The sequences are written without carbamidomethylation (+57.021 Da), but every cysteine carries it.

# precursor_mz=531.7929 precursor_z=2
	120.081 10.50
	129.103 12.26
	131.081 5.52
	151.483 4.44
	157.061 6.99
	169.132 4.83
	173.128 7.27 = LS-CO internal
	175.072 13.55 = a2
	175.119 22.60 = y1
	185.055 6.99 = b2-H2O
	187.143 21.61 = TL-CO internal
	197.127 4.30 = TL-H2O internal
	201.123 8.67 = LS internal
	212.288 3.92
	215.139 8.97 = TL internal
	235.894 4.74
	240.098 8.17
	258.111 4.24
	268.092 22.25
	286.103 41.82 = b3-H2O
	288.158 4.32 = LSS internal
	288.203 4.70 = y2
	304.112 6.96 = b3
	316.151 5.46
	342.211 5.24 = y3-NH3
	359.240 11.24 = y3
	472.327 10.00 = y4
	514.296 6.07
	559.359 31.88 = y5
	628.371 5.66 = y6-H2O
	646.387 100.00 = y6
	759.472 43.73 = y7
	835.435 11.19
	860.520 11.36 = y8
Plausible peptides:
* DSTLSSIAIR, near certain
Modifications: none | Mass error: -0.4 ppm | Residues the ladder does not order: D1-S2

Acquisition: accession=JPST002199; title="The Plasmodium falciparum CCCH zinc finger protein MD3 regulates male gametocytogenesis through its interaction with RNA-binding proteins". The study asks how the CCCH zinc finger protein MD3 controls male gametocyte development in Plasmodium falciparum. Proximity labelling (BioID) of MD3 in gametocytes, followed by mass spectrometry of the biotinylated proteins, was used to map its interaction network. Sample details: organism: Plasmodium falciparum. Protease: trypsin. For these spectra the fragmentation method was HCD.